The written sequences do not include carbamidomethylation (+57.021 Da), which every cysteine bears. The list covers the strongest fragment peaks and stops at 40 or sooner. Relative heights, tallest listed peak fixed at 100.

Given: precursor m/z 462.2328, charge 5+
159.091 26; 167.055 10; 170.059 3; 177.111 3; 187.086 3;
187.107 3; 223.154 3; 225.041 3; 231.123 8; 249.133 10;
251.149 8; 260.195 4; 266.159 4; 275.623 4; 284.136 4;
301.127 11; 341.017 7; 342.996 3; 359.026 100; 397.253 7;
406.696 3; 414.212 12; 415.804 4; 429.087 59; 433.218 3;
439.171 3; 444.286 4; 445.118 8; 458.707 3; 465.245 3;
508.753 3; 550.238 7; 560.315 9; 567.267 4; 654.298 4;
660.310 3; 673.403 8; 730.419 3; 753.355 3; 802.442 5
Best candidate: KHWDVSGPHFAGWELYHLK
Match probability: 99%
Could also be: none
Molecular formula: C111H151N29O26 | Theoretical neutral mass: 2306.1385 Da | Precursor error: -4.7 ppm | Share of listed intensity explained: 30% | Cleavages seen: 9 of 18 | Source protein: Exo-alpha-sialidase (NITMOv2_0447, A0A0K2G7E8) | Taxon: Nitrospira moscoviensis | Measured neutral mass: 2306.128 Da | Order taken from the database: K1-H2, W3-D4, V5-S6, G7-G12, L18-K19
Labelled peaks: 260.195 [y2 +LK], 397.253 [y3 +H], 560.315 [y4 +Y], 673.403 [y5 +L], 802.442 [y6 +E], 266.159 [b2 +KH], 567.267 [b4 +WD], 284.136 [b4++], 753.355 [b6 +VS], 660.310 [b12++], 249.133 [b2-NH3], 550.238 [b4-NH3], 275.623 [b4-NH3++], 414.212 [internal LYH], 439.171 [internal HWD], 159.091 [imm W]

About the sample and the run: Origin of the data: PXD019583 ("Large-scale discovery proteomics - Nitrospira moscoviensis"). The sample analysed here came from Nitrospira moscoviensis. The protease used was trypsin. Measured on Q Exactive.